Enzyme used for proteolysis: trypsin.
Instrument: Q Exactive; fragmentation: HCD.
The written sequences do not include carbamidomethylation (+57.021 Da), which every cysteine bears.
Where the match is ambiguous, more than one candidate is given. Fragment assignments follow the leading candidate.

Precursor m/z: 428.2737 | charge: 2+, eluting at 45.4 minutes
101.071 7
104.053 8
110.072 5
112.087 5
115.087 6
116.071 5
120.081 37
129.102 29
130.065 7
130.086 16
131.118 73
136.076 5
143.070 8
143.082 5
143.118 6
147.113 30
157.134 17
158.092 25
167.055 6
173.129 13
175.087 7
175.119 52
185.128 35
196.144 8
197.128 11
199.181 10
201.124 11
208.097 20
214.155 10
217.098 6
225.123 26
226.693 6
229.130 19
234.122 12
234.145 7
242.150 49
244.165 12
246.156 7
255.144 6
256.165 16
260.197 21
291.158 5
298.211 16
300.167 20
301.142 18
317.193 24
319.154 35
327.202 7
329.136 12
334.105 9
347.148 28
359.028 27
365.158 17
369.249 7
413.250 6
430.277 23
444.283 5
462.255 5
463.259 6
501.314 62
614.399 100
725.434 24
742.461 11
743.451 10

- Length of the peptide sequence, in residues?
  The peptide has 8 residues.

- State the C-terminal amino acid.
  Residue: arginine (R).

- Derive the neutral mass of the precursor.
  Evaluating 2 × (m/z − 1.00728) gives 854.533 Da.

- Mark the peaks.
  175.119 [y1 +R]; 246.156 [y2 +A]; 317.193 [y3 +A]; 430.277 [y4 +L]; 501.314 [y5 +A]; 614.399 [y6 +L]; 742.461 [y7 +Q]; 242.150 [b2 +LQ]; 158.092 [y1-NH3]; 229.130 [y2-NH3]; 300.167 [y3-NH3]; 413.250 [y4-NH3]; 725.434 [y7-NH3]; 225.123 [b2-NH3]; 214.155 [a2]; 115.087 [int. AA-CO]; 143.082 [int. AA]; 157.134 [int. LA-CO]; 185.128 [int. LA]; 256.165 [int. ALA]; 298.211 [int. LAL]; 327.202 [int. ALAA]; 369.249 [int. LALA]; 101.071 [immonium Q]; 112.087 [immonium R-NH3]

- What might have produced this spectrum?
  * LQLALAAR | 99%